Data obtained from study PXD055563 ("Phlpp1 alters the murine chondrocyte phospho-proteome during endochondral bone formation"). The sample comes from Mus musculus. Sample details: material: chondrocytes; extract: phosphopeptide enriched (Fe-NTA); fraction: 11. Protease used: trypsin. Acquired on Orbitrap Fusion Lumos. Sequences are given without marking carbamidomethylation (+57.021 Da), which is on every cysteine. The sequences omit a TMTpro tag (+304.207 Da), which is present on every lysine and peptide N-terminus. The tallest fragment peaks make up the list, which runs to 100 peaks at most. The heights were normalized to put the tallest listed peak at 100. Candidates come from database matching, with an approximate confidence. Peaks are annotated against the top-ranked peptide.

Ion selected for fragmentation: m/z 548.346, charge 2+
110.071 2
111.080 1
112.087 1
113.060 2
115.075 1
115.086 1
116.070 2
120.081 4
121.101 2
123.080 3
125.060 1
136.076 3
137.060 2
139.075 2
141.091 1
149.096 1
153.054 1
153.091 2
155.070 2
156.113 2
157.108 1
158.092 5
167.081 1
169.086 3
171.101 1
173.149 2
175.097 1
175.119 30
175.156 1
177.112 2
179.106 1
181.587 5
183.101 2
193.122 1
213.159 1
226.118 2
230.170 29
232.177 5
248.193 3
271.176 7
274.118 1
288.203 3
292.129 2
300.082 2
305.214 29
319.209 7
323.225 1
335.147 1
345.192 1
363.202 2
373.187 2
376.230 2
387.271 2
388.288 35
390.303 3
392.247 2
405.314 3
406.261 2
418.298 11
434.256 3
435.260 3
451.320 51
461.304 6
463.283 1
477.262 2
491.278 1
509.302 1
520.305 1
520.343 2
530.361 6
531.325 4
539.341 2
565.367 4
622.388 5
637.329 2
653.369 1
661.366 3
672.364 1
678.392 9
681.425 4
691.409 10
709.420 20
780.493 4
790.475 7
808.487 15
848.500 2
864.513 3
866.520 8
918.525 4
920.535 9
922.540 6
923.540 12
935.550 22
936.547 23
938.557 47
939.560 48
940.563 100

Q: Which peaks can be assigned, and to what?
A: y1 175.119, y2 288.203, y3 387.271, y5 531.325, y6 678.392, b1 418.298, b2 565.367, b3 622.388, b4 709.420, b5 808.487, y1-H2O 157.108, y1-NH3 158.092, y2-NH3 271.176, y6-NH3 661.366, b4-H2O 691.409, b5-H2O 790.475, a1 390.303, a4 681.425, a5 780.493, prec-H2O 2+ 539.341, internal FGS-H2O 274.118, internal FGS 292.129, immonium R-NH3 112.087, immonium F 120.081, tag ion 305.214

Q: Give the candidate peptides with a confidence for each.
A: LFGSVLR
P(correct): 0.99